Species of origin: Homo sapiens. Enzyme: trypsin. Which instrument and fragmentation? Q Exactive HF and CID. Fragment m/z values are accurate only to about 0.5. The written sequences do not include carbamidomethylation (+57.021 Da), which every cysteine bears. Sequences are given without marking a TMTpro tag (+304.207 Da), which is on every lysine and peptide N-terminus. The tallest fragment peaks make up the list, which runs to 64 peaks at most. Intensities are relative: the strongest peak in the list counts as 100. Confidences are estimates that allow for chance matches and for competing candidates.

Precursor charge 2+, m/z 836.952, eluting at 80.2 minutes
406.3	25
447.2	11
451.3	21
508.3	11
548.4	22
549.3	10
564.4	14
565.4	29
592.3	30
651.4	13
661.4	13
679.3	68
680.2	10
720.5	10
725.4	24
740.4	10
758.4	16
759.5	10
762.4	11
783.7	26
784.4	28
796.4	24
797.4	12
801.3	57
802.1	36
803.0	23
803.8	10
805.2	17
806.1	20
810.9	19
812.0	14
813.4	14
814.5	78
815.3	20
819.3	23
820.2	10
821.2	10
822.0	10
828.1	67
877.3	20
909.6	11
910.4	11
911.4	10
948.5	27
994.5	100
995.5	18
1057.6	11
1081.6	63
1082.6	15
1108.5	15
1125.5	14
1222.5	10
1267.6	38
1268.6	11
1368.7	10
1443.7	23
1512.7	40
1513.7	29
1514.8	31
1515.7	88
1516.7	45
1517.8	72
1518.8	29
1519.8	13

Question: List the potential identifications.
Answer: TWSPTACGGK (99%)

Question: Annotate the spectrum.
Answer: 451.3 -> y1, 508.3 -> y2, 565.4 -> y3, 725.4 -> y4, 796.4 -> y5, 994.5 -> y7, 1081.6 -> y8, 1267.6 -> y9, 406.3 -> b1, 592.3 -> b2, 679.3 -> b3, 948.5 -> b6, 1108.5 -> b7, 1222.5 -> b9, 548.4 -> y3-NH3, 661.4 -> b3-H2O, 758.4 -> b4-H2O, 564.4 -> a2, 651.4 -> a3, 828.1 -> parent-H2O 2+, 549.3 -> y3-NH3 iso1, 680.2 -> b3 iso1, 797.4 -> y5 iso1, 995.5 -> y7 iso1, 1082.6 -> y8 iso1, 1268.6 -> y9 iso1

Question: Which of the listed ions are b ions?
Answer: b1, b2, b3, b6, b7 and b9.

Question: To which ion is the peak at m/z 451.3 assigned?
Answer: The identity of the m/z 451.3 peak is y1: the last residue (K), charge 1+.

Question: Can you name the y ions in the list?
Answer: y1, y2, y3, y4, y5, y7, y8 and y9.